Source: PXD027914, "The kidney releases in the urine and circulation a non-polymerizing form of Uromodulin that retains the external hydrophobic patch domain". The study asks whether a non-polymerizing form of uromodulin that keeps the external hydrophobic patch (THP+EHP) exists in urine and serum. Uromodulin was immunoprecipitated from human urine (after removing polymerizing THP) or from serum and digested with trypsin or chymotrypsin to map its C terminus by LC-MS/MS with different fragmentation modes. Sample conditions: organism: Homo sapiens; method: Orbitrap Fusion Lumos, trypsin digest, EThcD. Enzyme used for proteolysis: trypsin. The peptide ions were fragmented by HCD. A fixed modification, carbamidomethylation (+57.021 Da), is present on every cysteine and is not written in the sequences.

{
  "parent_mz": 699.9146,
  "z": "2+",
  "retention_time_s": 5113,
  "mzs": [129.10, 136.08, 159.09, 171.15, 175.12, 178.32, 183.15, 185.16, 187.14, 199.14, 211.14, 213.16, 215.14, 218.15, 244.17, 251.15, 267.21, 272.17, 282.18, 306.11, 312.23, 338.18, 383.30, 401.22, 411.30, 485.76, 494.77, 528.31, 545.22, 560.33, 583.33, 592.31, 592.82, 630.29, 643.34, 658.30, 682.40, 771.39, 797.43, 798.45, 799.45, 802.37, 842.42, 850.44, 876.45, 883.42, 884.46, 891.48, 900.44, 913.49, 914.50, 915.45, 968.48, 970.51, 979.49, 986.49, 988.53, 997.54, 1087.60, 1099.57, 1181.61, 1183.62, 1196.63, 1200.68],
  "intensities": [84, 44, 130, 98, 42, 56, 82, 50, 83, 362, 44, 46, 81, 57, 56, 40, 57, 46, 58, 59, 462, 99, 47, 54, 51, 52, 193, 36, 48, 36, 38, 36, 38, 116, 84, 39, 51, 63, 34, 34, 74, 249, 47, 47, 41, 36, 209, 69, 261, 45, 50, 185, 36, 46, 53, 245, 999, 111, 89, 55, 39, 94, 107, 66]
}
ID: VVIVPGTSSDILAK
Confidence: 90%
Modified residues: none | Molecular formula: C63H111N15O20 | Monoisotopic mass: 1397.8130 Da | Intensity explained: 42% | Bonds covered: 5 of 13 | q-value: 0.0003 | Order not fixed by the main ion series: G6-L12, A13-K14
Identified fragments:
129.10	y(1)-18
171.15	a(2)
199.14	b(2)
218.15	y(2)
312.23	b(3)
383.30	a(4)
411.30	b(4)
485.76	y(10)-18(2+)
494.77	y(10)(2+)
545.22	int PGTSSD
891.48	y(9)
970.51	y(10)-18
988.53	y(10)
1087.60	y(11)
1200.68	y(12)